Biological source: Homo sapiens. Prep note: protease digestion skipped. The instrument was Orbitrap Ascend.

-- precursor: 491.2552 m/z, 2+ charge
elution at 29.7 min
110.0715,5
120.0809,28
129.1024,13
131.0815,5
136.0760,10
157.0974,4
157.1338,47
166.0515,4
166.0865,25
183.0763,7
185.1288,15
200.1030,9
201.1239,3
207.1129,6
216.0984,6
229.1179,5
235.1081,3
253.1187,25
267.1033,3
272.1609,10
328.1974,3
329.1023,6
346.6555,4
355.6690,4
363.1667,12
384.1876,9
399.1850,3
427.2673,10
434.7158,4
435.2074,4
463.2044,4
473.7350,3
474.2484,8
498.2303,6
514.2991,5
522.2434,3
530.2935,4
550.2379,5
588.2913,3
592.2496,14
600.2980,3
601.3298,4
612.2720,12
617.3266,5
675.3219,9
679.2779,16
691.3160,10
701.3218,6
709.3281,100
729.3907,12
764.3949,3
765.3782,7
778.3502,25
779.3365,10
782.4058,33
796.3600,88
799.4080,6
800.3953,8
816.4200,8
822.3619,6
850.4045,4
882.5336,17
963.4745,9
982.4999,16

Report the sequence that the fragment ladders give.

For the precursor at m/z 491.2552 in charge state 2+, the neutral mass is 980.496 Da.

y-ion series, C-terminus onward, starting at 19.018 (water plus a proton):
y1 166.0865: +147.0687 = F
y2 253.1187: +87.0322 = S
y? 782.4058: +529.2871 = a stretch of undetermined residues
Step from the final y ion to the whole peptide (MH+): 199.10 = tentatively A + Q, order unknown

Reading from the N-terminal end, the b series starts at a proton (1.007):
b2 200.1030: +199.0957 = tentatively A + Q, order unknown
b3 328.1974: +128.0944 = K
b4 427.2673: +99.0699 = V
b5 514.2991: +87.0318 = S
b6 601.3298: +87.0307 = S
b7 729.3907: +128.0609 = Q
b8 816.4200: +87.0293 = S
From the end of the b ladder to the whole peptide (MH+, less water): 147.07 = F

So far the sequence reads <199.0957>KVSSQSF, with masses in place of the unread parts.

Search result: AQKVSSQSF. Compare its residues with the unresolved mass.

Gap 199.0957 -> AQ (199.096)
Peptide mass: 980.493 Da (calculated).

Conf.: 99%
What each peak is: 120.0809 immonium F | 166.0865 y1 | 183.0763 b2-NH3 | 200.1030 b2 | 235.1081 y2-H2O | 253.1187 y2 | 328.1974 b3 | 363.1667 y3-H2O | 427.2673 b4 | 514.2991 b5 | 601.3298 b6 | 729.3907 b7 | 764.3949 y7-H2O | 765.3782 y7-NH3 | 782.4058 y7 | 816.4200 b8